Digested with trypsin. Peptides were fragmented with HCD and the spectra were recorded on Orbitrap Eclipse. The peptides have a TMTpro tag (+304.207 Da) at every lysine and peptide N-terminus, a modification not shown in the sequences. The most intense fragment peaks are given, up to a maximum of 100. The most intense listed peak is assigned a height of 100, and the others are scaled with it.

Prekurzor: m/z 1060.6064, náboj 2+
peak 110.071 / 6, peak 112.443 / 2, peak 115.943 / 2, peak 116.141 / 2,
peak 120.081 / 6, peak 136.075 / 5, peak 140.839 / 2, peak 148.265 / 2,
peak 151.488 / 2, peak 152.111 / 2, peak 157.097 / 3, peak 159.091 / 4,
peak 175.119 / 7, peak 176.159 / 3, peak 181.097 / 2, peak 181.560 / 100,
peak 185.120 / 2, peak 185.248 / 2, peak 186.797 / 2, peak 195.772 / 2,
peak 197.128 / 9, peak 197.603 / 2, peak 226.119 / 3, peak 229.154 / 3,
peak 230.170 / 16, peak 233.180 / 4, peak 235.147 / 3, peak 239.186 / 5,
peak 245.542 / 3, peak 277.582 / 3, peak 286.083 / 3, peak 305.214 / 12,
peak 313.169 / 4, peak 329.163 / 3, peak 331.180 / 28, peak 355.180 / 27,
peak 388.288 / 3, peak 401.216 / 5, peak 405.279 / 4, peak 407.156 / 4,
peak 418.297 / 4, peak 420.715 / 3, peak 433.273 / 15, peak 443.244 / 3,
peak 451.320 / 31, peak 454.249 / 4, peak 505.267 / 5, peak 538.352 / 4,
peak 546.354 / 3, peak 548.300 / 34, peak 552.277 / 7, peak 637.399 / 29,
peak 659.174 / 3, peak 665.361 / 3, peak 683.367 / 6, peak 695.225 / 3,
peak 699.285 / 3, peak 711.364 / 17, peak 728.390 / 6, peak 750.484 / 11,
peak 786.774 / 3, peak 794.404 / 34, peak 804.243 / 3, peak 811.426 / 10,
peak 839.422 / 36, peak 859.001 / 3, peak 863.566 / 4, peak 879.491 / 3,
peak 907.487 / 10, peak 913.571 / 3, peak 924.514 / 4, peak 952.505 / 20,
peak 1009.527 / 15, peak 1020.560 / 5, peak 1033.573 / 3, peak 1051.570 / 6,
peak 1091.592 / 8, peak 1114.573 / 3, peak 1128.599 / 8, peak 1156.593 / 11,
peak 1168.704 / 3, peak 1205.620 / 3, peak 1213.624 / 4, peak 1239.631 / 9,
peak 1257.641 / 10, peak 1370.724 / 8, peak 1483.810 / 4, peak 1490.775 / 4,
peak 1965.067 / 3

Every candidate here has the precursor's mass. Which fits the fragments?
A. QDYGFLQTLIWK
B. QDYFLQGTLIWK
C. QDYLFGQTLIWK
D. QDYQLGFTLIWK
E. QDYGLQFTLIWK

D
Matched b and y fragment ions: 11 for A, 11 for B, 11 for C, 15 for D and 12 for E.

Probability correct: 99%
Peaks accounted for: 120.081 is immonium F, 136.075 is immonium Y, 159.091 is immonium W, 305.214 is intact tag, 405.279 is a(1), 407.156 is DYQ internal, 433.273 is b(1), 451.320 is y(1), 548.300 is b(2), 637.399 is y(2), 683.367 is a(3), 711.364 is b(3), 750.484 is y(3), 811.426 is a(4), 839.422 is b(4), 863.566 is y(4), 924.514 is a(5), 952.505 is b(5), 1009.527 is b(6), 1128.599 is a(7), 1156.593 is b(7), 1168.704 is y(7), 1239.631 is b(8)-H2O, 1257.641 is b(8), 1370.724 is b(9), 1483.810 is b(10)